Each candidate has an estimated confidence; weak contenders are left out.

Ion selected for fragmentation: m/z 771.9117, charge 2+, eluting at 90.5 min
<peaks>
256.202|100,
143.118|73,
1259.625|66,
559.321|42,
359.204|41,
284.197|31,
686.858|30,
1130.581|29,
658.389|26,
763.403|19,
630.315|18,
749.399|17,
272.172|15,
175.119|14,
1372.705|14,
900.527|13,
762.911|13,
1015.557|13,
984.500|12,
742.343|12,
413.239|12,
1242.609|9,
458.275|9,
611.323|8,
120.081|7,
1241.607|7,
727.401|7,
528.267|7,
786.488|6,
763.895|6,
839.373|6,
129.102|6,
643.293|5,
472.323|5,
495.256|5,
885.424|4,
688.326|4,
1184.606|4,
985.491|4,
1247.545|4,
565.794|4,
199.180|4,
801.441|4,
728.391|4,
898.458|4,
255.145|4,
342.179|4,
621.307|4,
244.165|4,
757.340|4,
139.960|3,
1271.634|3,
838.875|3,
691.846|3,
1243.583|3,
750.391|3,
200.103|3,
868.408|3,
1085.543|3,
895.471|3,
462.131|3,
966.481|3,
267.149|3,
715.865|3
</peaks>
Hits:
  (+57.02)-LLEDDNKVTVSPR (0.60)
  anything else (0.40)
Neutral mass: 1541.809 Da
Peak labels:
m/z 143.118: a1
m/z 175.119: y1
m/z 255.145: y2-NH3
m/z 256.202: a2
m/z 272.172: y2
m/z 284.197: b2
m/z 342.179: y3-NH3
m/z 359.204: y3
m/z 413.239: b3
m/z 458.275: y4
m/z 528.267: b4
m/z 559.321: y5
m/z 565.794: y10++
m/z 621.307: y11-H2O++
m/z 630.315: y11++
m/z 643.293: b5
m/z 658.389: y6
m/z 686.858: y12++
m/z 757.340: b6
m/z 762.911: p-H2O++
m/z 763.403: p-NH3++
m/z 786.488: y7
m/z 868.408: b7-NH3
m/z 885.424: b7
m/z 900.527: y8
m/z 984.500: b8
m/z 1015.557: y9
m/z 1085.543: b9
m/z 1130.581: y10
m/z 1184.606: b10
m/z 1241.607: y11-H2O
m/z 1242.609: y11-H2O M+1
m/z 1259.625: y11
m/z 1372.705: y12

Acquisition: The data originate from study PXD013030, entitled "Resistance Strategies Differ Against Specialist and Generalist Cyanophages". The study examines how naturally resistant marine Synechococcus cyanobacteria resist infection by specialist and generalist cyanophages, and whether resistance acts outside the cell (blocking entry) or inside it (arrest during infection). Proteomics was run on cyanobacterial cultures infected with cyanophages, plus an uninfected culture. Sample details: organism: Synechococcus; treatment: cyanophage infection. Digestion of the proteins employed trypsin. Note that the data were acquired on Q Exactive with HCD fragmentation.